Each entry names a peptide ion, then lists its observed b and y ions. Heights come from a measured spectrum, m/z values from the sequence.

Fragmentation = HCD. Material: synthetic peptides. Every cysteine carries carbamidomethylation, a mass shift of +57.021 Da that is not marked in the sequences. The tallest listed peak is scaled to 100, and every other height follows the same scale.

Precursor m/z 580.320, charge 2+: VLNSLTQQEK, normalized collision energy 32
-----
m=147.113 i=6 y1
m=213.160 i=45 b2
m=276.155 i=4 y2
m=317.164 i=1 y5++
m=327.203 i=9 b3
m=373.706 i=1 y6++
m=404.214 i=12 y3
m=414.235 i=5 b4
m=417.222 i=1 y7++
m=474.243 i=2 y8++
m=527.319 i=1 b5
m=530.785 i=2 y9++
m=532.273 i=12 y4
m=628.366 i=1 b6
m=633.320 i=57 y5
m=746.404 i=26 y6
m=833.436 i=40 y7
m=884.484 i=1 b8
m=947.479 i=100 y8
m=1013.526 i=1 b9
m=1060.563 i=12 y9
-----

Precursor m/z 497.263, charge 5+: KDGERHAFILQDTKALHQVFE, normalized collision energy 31
-----
m=148.060 i=75 y1
m=244.129 i=4 b2
m=293.651 i=1 b5++
m=295.129 i=17 y2
m=314.491 i=2 b8+++
m=362.180 i=5 b6++
m=397.699 i=19 b7++
m=470.909 i=3 b12+++
m=471.233 i=54 b8++
m=486.269 i=2 y8++
m=504.592 i=2 b13+++
m=527.775 i=65 b9++
m=536.793 i=18 y9++
m=570.969 i=3 b15+++
m=584.317 i=39 b10++
m=586.294 i=2 b5
m=594.306 i=4 y10++
m=608.664 i=5 b16+++
m=648.346 i=20 b11++
m=654.350 i=100 b17+++
m=697.036 i=22 b18+++
m=705.860 i=30 b12++
m=730.059 i=3 b19+++
m=756.384 i=3 b13++
m=771.420 i=2 y13++
m=912.492 i=2 b16++
m=941.459 i=2 b8
m=981.021 i=3 b17++
m=1054.543 i=2 b9
m=1167.627 i=2 b10
-----

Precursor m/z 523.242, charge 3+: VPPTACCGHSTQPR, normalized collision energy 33
-----
m=175.119 i=3 y1
m=197.128 i=12 b2
m=272.172 i=8 y2
m=363.188 i=2 y6++
m=400.230 i=4 y3
m=471.714 i=2 y8++
m=501.278 i=5 y4
m=551.729 i=8 y9++
m=587.248 i=18 y10++
m=588.310 i=16 y5
m=637.772 i=22 y11++
m=686.298 i=100 y12++
m=725.369 i=7 y6
m=734.825 i=13 y13++
m=782.390 i=9 y7
m=942.421 i=7 y8
m=1102.452 i=7 y9
m=1173.489 i=5 y10
m=1274.536 i=1 y11
-----

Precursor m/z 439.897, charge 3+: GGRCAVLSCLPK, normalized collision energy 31
-----
m=115.050 i=1 b2
m=147.113 i=31 y1
m=216.095 i=2 b4++
m=244.166 i=100 y2
m=251.613 i=14 b5++
m=271.151 i=7 b3
m=301.147 i=7 b6++
m=302.660 i=3 y5++
m=357.250 i=16 y3
m=359.202 i=5 y6++
m=431.182 i=16 b4
m=502.219 i=69 b5
m=517.280 i=17 y4
m=601.287 i=74 b6
m=604.312 i=94 y5
m=714.372 i=7 b7
m=717.396 i=79 y6
m=816.465 i=4 y7
-----

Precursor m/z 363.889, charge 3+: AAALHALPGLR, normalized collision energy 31
-----
m=143.081 i=29 b2
m=175.119 i=34 y1
m=221.642 i=12 y4++
m=268.153 i=4 b6++
m=288.203 i=6 y2
m=345.224 i=15 y3
m=382.232 i=100 y7++
m=438.774 i=9 y8++
m=442.277 i=98 y4
m=464.262 i=19 b5
m=474.293 i=12 y9++
m=509.811 i=20 y10++
m=535.299 i=9 b6
m=555.361 i=43 y5
m=626.398 i=91 y6
m=763.457 i=26 y7
-----

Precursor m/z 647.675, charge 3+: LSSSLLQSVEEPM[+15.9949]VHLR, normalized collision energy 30
-----
m=175.119 i=32 y1
m=201.123 i=84 b2
m=288.155 i=18 b3
m=288.203 i=26 y2
m=375.187 i=18 b4
m=384.713 i=57 y6++
m=425.262 i=27 y3
m=488.271 i=24 b5
m=513.755 i=14 y8++
m=524.330 i=11 y4
m=563.290 i=10 y9++
m=606.806 i=28 y10++
m=670.835 i=30 y11++
m=727.377 i=38 y12++
m=768.419 i=100 y6
m=783.919 i=14 y13++
m=827.435 i=11 y14++
m=870.951 i=23 y15++
m=897.461 i=44 y7
m=914.467 i=23 y16++
m=1026.504 i=54 y8
m=1125.572 i=22 y9
m=1212.604 i=37 y10
-----

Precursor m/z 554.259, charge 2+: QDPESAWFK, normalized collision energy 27
-----
m=147.113 i=13 y1
m=244.093 i=26 b2
m=294.181 i=10 y2
m=432.716 i=100 y7++
m=480.261 i=10 y3
m=551.298 i=6 y4
m=638.330 i=21 y5
m=767.372 i=10 y6
m=864.425 i=98 y7
m=979.452 i=5 y8
-----

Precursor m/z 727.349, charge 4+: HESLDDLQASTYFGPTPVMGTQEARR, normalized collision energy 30
-----
m=175.119 i=10 y1
m=266.154 i=2 y4++
m=267.109 i=6 b2
m=349.143 i=2 b6++
m=354.141 i=2 b3
m=405.685 i=15 b7++
m=469.714 i=8 b8++
m=505.233 i=11 b9++
m=524.272 i=2 y9++
m=572.798 i=10 y10++
m=582.252 i=6 b5
m=623.322 i=100 y11++
m=671.848 i=28 y12++
m=697.279 i=54 b6
m=700.359 i=69 y13++
m=773.893 i=80 y14++
m=810.363 i=25 b7
m=855.425 i=34 y15++
m=905.949 i=18 y16++
m=938.421 i=17 b8
m=948.468 i=2 y8
m=949.465 i=22 y17++
m=984.983 i=17 y18++
m=1009.458 i=8 b9
-----

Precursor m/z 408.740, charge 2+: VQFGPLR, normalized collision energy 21
-----
m=175.119 i=2 y1
m=221.642 i=1 y4++
m=228.134 i=49 b2
m=359.206 i=7 y6++
m=375.203 i=4 b3
m=385.256 i=2 y3
m=442.277 i=17 y4
m=589.346 i=100 y5
m=717.404 i=6 y6
-----

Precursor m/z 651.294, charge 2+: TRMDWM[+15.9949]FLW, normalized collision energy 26
-----
m=205.097 i=80 y1
m=318.181 i=40 y2
m=419.173 i=4 b6++
m=465.250 i=5 y3
m=492.707 i=17 b7++
m=549.249 i=22 b8++
m=837.338 i=39 b6
m=984.407 i=98 b7
m=1097.491 i=100 b8
-----

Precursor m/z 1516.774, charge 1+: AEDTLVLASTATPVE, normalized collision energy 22
-----
m=344.182 i=6 y3
m=445.229 i=4 y4
m=530.246 i=3 b5
m=617.314 i=1 y6
m=629.314 i=14 b6
m=704.346 i=8 y7
m=742.398 i=18 b7
m=775.383 i=9 y8
m=813.435 i=41 b8
m=888.467 i=10 y9
m=900.467 i=22 b9
m=987.536 i=3 y10
m=1001.515 i=10 b10
m=1072.552 i=19 b11
m=1173.600 i=100 b12
m=1270.652 i=1 b13
m=1369.721 i=6 b14
-----

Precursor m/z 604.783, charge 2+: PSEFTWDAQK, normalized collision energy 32
-----
m=147.113 i=23 y1
m=185.092 i=54 b2
m=275.171 i=16 y2
m=314.135 i=37 b3
m=346.208 i=48 y3
m=448.219 i=1 y7++
m=461.235 i=35 y4
m=562.251 i=8 b5
m=647.315 i=41 y5
m=748.362 i=59 y6
m=863.357 i=12 b7
m=895.431 i=57 y7
m=934.394 i=2 b8
m=1024.473 i=48 y8
m=1062.453 i=1 b9
m=1111.505 i=100 y9
-----

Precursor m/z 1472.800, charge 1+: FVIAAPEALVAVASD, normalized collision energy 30
-----
m=247.144 i=18 b2
m=360.228 i=27 b3
m=431.265 i=46 b4
m=502.302 i=57 b5
m=728.398 i=35 b7
m=799.435 i=100 b8
m=912.519 i=57 b9
m=971.504 i=11 y10
m=1011.587 i=40 b10
m=1082.625 i=19 b11
-----

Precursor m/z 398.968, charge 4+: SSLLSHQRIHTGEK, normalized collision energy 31
-----
m=147.113 i=24 y1
m=175.071 i=18 b2
m=276.155 i=4 y2
m=286.145 i=1 y5++
m=333.177 i=12 y3
m=369.200 i=15 y9+++
m=377.198 i=2 b7++
m=398.211 i=26 y10+++
m=401.239 i=1 b4
m=420.738 i=3 y7++
m=434.225 i=21 y4
m=435.906 i=30 y11+++
m=473.600 i=13 y12+++
m=484.767 i=32 y8++
m=502.611 i=6 y13+++
m=553.297 i=31 y9++
m=571.283 i=11 y5
m=596.813 i=100 y10++
m=653.355 i=67 y11++
m=659.355 i=1 b12++
m=684.367 i=3 y6
m=709.897 i=3 y12++
m=840.469 i=3 y7
m=968.527 i=4 y8
-----